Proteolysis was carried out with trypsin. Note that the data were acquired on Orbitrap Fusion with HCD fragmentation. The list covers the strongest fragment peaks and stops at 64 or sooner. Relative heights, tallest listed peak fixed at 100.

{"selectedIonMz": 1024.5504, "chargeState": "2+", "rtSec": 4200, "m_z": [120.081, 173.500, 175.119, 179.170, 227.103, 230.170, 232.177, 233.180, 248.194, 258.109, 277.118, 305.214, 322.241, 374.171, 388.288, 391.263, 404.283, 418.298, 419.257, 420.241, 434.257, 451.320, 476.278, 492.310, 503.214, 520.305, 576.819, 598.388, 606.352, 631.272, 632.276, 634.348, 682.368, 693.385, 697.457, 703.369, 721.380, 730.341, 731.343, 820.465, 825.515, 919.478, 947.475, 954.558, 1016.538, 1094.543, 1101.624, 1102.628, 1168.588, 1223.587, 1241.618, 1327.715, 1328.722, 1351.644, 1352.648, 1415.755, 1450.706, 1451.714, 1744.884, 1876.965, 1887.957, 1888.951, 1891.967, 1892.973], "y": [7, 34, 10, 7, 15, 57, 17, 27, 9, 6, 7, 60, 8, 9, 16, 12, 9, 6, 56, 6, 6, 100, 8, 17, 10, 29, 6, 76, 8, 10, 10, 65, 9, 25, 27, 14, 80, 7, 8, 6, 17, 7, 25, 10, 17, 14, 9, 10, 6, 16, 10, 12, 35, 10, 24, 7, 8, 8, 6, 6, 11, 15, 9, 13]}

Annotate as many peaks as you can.
451.320 = y1, 721.380 = b4, 598.388 = y2, 634.348 = b3, 305.214 = cleaved tag, 419.257 = b1, 520.305 = b2, 697.457 = y3, 947.475 = b6, 693.385 = a4, 492.310 = a2, 825.515 = y4, 1223.587 = b8, 227.103 = internal-PE, 703.369 = b4-H2O, 1094.543 = b7, 391.263 = a1, 1327.715 = y8, 1351.644 = b9, 1102.628 = y6 isotope, 631.272 = internal-PEFEQ, 503.214 = internal-PEFE, 954.558 = y5, 1101.624 = y6, 374.171 = internal-PEF, 1451.714 = b10 isotope, 606.352 = a3, 1450.706 = b10, 730.341 = internal-PEFEQV, 919.478 = a6, 120.081 = immonium F, 277.118 = internal-EF, 258.109 = internal-EQ

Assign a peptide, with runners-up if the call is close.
{"(+304.21)-NTNSPEFEQVFK(+304.21)": 0.99}

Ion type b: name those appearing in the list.
b1, b2, b3, b4, b6, b7, b8, b9 and b10.